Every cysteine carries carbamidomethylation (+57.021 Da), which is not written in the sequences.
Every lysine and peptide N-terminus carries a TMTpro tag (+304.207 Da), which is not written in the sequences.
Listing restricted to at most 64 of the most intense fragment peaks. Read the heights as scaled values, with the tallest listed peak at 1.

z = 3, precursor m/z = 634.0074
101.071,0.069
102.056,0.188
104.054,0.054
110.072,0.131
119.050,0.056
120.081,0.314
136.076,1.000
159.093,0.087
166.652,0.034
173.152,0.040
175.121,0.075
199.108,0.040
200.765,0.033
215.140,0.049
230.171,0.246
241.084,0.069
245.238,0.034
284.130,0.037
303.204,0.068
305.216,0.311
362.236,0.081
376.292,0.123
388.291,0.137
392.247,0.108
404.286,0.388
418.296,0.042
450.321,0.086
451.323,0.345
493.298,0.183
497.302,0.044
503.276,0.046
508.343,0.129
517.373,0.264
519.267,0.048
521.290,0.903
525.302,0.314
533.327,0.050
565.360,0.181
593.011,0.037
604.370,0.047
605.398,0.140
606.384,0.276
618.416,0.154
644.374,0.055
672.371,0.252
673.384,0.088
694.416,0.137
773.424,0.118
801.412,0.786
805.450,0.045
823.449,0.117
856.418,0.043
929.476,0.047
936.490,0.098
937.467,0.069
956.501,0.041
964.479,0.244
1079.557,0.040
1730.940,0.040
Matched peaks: 102.056 immonium E; 120.081 immonium F; 136.076 immonium Y; 305.216 cleaved tag; 362.236 b1; 451.323 y1; 497.302 a2; 525.302 b2; 565.360 y2; 644.374 a3; 672.371 b3; 694.416 y3; 773.424 a4; 801.412 b4; 805.450 y4-H2O; 823.449 y4; 936.490 a5; 964.479 b5
Top hit: GYFEYIEENK, firm
Calculated monoisotopic mass: 1898.9911 Da
Error: +4.9 ppm
Matched intensity: 50%
Bonds covered: 9 of 9
Protein match: Heterogeneous nuclear ribonucleoprotein U (Hnrnpu, Q8VEK3)
Protein positions: 232-241
Protein's organism: Mus musculus
Precursor neutral mass: 1899.000 Da
Stretches of unproven order: none

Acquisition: Sampled organism(s): Mus musculus. Sample details: material: medial prefrontal cortex. Proteins were cut into peptides with trypsin. Measured on Orbitrap Fusion Lumos.